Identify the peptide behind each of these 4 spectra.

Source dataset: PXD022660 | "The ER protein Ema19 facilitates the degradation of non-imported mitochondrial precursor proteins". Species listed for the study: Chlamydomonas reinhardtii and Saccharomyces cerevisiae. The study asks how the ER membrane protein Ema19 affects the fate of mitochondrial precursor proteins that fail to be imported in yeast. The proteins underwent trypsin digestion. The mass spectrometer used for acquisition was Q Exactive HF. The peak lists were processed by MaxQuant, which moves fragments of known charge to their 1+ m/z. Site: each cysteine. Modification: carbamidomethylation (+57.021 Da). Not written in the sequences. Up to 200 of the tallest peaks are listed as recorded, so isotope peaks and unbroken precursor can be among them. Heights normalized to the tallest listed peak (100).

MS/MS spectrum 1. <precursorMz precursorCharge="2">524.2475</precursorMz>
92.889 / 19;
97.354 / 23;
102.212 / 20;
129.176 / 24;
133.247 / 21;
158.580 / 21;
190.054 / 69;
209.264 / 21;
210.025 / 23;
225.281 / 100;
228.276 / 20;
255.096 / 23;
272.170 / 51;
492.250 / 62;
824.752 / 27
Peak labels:
- 272.170: y2 +PR
- 190.054: b1 +(+42.01)-M(+15.99)
- 255.096: b2-CH4SO
- 492.250: prec-CH4SO++
Best hit: (+42.01)-M(+15.99)ESNKQPR
How sure: probable

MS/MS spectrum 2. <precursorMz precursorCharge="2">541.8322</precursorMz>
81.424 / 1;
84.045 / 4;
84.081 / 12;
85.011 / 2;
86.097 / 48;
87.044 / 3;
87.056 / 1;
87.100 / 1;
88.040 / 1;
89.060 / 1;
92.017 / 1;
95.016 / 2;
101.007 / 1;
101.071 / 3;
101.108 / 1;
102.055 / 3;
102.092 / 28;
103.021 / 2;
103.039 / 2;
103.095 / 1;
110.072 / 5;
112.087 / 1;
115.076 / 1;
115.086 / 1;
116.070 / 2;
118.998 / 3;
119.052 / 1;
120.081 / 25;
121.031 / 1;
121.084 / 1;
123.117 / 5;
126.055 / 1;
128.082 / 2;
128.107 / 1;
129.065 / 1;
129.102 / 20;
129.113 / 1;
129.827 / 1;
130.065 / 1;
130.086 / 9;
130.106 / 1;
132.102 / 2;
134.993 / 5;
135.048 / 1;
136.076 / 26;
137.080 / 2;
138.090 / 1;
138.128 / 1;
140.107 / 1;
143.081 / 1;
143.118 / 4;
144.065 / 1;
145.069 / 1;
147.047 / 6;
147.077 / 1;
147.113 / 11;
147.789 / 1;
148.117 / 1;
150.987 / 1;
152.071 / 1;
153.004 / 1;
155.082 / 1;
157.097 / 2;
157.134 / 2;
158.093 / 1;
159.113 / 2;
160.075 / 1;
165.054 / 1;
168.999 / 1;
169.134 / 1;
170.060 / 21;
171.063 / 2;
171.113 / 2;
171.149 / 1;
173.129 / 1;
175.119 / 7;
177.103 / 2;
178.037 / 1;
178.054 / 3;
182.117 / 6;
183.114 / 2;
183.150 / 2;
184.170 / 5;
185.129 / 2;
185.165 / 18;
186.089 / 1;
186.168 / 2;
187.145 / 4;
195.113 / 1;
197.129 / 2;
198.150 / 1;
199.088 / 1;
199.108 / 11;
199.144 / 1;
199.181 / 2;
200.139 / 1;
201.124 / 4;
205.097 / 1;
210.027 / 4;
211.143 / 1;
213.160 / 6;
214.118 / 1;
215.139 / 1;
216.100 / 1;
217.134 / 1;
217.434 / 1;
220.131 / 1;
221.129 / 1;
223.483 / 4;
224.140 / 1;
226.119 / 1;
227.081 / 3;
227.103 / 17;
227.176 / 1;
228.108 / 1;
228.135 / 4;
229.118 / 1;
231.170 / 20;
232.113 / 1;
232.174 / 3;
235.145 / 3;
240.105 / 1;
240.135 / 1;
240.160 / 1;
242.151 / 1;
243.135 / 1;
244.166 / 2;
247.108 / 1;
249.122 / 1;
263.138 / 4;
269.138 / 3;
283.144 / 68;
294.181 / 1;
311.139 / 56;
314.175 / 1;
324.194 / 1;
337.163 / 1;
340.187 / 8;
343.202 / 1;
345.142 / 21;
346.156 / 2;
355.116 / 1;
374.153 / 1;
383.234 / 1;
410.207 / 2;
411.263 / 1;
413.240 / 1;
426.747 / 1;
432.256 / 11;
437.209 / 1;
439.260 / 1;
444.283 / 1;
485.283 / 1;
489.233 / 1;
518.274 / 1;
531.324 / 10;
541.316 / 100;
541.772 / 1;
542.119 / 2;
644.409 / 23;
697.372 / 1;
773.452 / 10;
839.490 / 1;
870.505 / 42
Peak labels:
- 175.119: y1 +R
- 432.256: y4 +GLS
- 531.324: y5 +V
- 644.409: y6 +L
- 773.452: y7 +E
- 870.505: y8 +P
- 213.160: b2 +LV
- 439.260: b4 +PE
- 158.093: y1-NH3
- 426.747: y8-H2O++
- 185.165: a2
- 411.263: a4
- 340.187: PEL internal
- 84.045: immonium E-H2O
- 86.097: immonium L/I
- 102.055: immonium E
- 112.087: immonium R-NH3
- 129.113: immonium R
- 87.100: immonium L/I isotope
- 186.168: a2 isotope
Best hit: LVPELVGLSR
How sure: confident

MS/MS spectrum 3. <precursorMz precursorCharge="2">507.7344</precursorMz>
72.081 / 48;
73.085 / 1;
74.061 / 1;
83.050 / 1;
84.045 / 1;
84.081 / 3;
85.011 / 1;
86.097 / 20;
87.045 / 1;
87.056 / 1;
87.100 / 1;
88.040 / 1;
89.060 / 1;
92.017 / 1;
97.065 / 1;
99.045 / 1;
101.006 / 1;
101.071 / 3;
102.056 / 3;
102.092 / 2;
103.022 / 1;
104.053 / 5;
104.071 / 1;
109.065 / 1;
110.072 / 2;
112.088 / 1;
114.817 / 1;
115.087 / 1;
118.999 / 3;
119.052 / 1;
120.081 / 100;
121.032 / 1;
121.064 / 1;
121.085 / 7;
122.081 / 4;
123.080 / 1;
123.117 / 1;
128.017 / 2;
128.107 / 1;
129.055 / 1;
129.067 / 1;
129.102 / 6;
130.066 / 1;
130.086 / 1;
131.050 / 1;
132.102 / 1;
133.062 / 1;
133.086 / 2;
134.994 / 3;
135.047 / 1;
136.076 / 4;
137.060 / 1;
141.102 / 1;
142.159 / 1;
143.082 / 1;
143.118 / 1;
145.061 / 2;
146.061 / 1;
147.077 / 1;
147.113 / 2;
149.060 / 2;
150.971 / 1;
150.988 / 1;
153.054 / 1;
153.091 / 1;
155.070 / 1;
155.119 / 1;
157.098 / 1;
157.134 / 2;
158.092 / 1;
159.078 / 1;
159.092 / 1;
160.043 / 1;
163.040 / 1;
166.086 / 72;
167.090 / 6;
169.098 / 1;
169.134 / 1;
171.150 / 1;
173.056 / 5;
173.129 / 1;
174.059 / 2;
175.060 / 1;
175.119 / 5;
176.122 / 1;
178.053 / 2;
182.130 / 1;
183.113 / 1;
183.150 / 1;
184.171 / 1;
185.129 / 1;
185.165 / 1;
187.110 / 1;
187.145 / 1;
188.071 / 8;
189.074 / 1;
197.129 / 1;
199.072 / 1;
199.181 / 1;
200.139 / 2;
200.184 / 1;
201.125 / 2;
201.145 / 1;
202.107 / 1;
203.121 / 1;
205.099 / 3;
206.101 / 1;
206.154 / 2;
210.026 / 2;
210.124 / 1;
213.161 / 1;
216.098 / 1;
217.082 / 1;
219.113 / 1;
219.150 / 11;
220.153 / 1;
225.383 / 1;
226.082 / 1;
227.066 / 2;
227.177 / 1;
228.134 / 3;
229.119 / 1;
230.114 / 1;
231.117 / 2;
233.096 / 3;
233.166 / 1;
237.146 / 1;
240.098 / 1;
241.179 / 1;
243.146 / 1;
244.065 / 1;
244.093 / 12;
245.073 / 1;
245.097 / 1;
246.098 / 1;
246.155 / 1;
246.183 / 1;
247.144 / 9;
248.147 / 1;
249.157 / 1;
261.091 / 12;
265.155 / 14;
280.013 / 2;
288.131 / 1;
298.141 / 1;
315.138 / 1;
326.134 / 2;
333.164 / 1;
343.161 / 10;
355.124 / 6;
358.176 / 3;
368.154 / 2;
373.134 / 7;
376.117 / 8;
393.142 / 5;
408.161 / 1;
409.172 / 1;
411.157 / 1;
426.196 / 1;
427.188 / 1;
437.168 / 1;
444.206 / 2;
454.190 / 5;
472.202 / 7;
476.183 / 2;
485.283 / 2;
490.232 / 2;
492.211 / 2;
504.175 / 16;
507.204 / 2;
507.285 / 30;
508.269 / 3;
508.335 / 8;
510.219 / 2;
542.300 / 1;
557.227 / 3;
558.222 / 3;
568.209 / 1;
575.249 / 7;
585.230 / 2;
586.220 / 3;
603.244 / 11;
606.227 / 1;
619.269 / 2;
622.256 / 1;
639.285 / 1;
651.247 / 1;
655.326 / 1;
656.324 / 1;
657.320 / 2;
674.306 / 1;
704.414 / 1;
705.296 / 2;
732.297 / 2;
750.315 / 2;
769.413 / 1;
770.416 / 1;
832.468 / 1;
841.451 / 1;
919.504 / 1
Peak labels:
- 166.086: y1 +F
- 265.155: y2 +V
- 261.091: b2 +ME
- 376.117: b3 +D
- 504.175: b4 +Q
- 603.244: b5 +V
- 750.315: b6 +F
- 247.144: y2-H2O
- 585.230: b5-H2O
- 586.220: b5-NH3
- 732.297: b6-H2O
- 233.096: a2
- 476.183: a4
- 575.249: a5
- 200.139: QV-CO internal
- 216.098: DQ-CO internal
- 228.134: QV internal
- 244.093: DQ internal
- 343.161: DQV internal
- 355.124: EDQ-H2O internal
- 373.134: EDQ internal
- 472.202: EDQV internal
- 490.232: DQVF internal
- 72.081: immonium V
- 84.045: immonium E-H2O
- 88.040: immonium D
- 101.071: immonium Q
- 102.056: immonium E
- 104.053: immonium M
- 120.081: immonium F
- 73.085: immonium V isotope
- 121.085: immonium F isotope
- 167.090: y1 isotope
- 201.145: QV-CO internal isotope
- 245.097: DQ internal isotope
- 248.147: y2-H2O isotope
Best hit: MEDQVFVF
How sure: confident

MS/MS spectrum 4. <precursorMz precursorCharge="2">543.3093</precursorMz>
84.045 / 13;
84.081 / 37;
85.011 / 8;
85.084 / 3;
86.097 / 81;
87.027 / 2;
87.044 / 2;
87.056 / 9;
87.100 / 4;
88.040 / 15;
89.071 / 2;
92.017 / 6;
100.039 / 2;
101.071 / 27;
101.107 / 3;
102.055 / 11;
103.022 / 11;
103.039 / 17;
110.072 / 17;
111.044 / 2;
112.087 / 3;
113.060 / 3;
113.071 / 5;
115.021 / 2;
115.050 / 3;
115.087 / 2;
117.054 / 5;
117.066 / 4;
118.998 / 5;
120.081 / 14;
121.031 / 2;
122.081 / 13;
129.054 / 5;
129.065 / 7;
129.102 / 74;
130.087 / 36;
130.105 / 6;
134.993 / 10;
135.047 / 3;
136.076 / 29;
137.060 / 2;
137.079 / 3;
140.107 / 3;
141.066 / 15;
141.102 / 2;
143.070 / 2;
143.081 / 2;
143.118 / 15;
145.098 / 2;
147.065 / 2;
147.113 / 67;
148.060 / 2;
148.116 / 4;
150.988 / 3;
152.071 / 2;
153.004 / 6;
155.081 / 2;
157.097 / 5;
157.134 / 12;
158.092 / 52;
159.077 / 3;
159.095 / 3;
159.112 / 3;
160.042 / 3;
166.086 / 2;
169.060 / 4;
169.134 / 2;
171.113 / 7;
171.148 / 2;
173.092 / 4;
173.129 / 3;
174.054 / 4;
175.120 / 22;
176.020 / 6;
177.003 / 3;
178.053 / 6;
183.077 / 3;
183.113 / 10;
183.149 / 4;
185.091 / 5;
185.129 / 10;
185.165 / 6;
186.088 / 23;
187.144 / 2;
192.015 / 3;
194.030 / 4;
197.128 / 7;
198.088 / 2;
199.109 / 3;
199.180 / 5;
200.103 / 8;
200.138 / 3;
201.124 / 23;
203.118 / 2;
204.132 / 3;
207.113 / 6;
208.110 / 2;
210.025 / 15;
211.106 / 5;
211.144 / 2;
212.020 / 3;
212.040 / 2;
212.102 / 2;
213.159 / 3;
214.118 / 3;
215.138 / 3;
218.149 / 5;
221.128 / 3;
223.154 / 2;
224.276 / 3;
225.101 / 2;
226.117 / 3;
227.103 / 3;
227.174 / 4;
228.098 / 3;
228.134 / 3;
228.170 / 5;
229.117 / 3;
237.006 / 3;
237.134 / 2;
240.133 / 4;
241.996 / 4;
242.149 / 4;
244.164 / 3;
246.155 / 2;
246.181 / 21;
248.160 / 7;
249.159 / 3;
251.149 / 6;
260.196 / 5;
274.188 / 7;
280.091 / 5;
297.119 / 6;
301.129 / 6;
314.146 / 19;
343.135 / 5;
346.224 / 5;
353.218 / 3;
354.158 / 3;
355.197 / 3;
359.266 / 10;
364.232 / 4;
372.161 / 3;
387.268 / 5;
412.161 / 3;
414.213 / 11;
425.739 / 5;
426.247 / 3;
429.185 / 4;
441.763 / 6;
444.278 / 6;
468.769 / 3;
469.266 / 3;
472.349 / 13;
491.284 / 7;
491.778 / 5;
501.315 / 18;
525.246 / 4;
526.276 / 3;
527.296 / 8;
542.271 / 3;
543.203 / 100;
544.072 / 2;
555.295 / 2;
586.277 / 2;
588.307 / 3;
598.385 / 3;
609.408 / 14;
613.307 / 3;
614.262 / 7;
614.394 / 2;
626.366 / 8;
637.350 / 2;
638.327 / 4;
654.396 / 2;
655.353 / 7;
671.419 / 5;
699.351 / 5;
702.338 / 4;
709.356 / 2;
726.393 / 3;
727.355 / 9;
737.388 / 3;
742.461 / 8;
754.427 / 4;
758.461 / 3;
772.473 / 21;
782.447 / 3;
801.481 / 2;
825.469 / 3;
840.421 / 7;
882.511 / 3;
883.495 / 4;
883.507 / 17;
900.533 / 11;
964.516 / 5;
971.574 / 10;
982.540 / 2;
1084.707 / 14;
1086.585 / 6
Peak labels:
- 147.113: y1 +K
- 246.181: y2 +V
- 359.266: y3 +L
- 472.349: y4 +L
- 609.408: y5 +H
- 772.473: y6 +Y
- 900.533: y7 +Q
- 971.574: y8 +A
- 186.088: b2 +NA
- 314.146: b3 +Q
- 614.262: b5 +YH
- 727.355: b6 +L
- 129.102: y1-H2O
- 130.087: y1-NH3
- 228.170: y2-H2O
- 883.507: y7-NH3
- 169.060: b2-NH3
- 297.119: b3-NH3
- 87.056: a1
- 158.092: a2
- 586.277: a5
- 364.232: HLL internal
- 414.213: YHL internal
- 429.185: QYH internal
- 527.296: YHLL internal
- 542.271: QYHL internal
- 84.045: immonium Q-NH3
- 84.081: immonium K-NH3
- 86.097: immonium L/I
- 101.071: immonium Q
- 101.107: immonium K
- 110.072: immonium H
- 136.076: immonium Y
- 85.084: immonium K-NH3 isotope
- 130.105: y1-H2O isotope
- 137.079: immonium Y isotope
- 148.116: y1 isotope
- 159.095: a2 isotope
Best hit: NAQYHLLVK
How sure: confident